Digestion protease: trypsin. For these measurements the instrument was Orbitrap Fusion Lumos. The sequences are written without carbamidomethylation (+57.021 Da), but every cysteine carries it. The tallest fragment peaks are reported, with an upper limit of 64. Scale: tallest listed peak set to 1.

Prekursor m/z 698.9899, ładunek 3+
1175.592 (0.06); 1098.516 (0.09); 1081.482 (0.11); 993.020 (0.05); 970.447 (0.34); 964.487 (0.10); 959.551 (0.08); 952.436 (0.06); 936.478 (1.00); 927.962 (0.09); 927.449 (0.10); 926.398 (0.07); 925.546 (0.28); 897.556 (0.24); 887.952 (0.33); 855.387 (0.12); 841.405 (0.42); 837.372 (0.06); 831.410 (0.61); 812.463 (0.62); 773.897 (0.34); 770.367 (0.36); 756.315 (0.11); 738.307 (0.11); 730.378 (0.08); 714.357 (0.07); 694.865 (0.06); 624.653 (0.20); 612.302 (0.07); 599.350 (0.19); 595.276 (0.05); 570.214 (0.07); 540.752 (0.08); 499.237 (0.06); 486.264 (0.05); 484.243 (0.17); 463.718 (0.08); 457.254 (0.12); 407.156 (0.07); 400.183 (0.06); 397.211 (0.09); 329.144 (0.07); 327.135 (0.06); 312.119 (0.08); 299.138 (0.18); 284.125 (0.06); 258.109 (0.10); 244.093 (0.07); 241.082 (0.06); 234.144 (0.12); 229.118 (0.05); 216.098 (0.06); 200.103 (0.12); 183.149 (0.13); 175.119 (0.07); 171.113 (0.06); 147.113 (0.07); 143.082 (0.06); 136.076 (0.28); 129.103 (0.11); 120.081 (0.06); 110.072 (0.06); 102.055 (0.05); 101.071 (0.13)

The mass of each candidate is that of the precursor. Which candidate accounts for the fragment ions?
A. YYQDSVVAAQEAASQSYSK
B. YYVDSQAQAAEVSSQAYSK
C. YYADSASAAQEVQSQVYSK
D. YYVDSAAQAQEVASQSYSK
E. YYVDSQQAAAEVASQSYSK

YYQDSVVAAQEAASQSYSK, labeled A. Matched fragment ions of the b and y series: 13 for A, 6 for B, 4 for C, 7 for D and 8 for E.

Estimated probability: 99%
Fragment assignments: 147.113 is y1 | 234.144 is y2 | 397.211 is y3 | 484.243 is y4 | 612.302 is y5 | 770.367 is y7 | 841.405 is y8 | 970.447 is y9 | 1098.516 is y10 | 327.135 is b2 | 570.214 is b4 | 756.315 is b6 | 855.387 is b7 | 129.103 is y1-H2O | 595.276 is y5-NH3 | 952.436 is y9-H2O | 1081.482 is y10-NH3 | 540.752 is y10-H2O 2+ | 738.307 is b6-H2O | 837.372 is b7-H2O | 299.138 is a2 | 329.144 is int. AQE | 400.183 is int. AAQE | 407.156 is int. YQD | 101.071 is immonium Q | 102.055 is immonium E | 136.076 is immonium Y